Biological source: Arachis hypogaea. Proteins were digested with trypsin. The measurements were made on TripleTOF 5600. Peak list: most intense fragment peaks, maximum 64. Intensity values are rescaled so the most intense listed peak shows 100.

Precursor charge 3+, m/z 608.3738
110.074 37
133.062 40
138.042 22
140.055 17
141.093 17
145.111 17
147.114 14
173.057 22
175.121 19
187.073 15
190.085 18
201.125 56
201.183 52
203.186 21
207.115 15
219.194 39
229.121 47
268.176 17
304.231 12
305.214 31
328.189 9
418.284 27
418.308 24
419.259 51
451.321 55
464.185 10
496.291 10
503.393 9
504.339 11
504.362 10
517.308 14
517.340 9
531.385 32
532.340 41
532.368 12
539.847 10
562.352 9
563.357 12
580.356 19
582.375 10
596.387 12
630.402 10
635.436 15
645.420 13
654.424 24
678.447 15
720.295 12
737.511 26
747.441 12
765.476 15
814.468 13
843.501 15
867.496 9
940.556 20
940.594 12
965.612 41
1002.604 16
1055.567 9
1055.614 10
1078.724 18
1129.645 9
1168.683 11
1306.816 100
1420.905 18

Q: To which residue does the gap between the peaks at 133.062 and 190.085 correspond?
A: The gap equals 57.023 and corresponds to glycine (G), which has a residue mass of 57.021.

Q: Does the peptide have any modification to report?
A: Yes, namely an iTRAQ 8-plex tag on the N-terminus and an iTRAQ 8-plex tag on K1.

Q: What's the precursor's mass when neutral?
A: It comes to 1822.100 Da, via (m/z − 1.00728) × 3.

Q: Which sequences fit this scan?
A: [+304.2054]-K[+304.2054]VELLDLLTGN
Confidence: 95%

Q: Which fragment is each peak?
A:
  133.062 y1
  190.085 y2
  517.308 y5
  737.511 b1
  965.612 b3
  1078.724 b4
  539.847 b4++
  1306.816 b6
  173.057 y2-NH3
  305.214 whole tag

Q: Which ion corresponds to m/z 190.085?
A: m/z: 190.085 | Ion: y2 | Description: the last 2 residues (GN), charge 1+

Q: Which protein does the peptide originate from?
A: Rho-N domain-containing protein 1 (DS421_19g640630, A0A6B9V4V0), residues 360 to 370.